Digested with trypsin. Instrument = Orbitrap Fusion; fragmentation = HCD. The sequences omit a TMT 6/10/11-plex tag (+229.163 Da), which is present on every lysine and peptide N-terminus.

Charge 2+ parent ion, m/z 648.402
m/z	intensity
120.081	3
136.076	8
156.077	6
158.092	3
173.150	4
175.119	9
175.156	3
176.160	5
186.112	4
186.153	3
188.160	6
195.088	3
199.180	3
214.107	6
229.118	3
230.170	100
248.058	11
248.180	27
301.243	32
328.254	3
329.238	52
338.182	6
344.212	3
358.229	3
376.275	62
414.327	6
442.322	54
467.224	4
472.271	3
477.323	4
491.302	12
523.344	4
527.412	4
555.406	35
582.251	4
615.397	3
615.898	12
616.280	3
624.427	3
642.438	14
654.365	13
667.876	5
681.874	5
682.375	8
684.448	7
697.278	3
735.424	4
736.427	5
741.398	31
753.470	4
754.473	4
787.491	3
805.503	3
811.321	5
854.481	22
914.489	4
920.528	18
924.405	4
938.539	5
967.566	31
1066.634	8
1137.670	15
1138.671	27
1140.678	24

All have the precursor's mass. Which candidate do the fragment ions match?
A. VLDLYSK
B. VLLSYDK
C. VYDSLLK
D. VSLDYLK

VLLSYDK (B). Matched b and y ions by option: 6 for A, 12 for B, 4 for C and 4 for D.

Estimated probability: 99%
Interpreted peaks: whole tag = 230.170; y1 = 376.275; b2 = 442.322; b1 = 329.238; b3 = 555.406; a1 = 301.243; y4 = 741.398; y6 = 967.566; y5 = 854.481; b6 = 920.528; b4 = 642.438; y3 = 654.365; y2 = 491.302; Imm-Y = 136.076; a2 = 414.327; a3 = 527.412; b5 = 805.503; b4-H2O = 624.427; b5-H2O = 787.491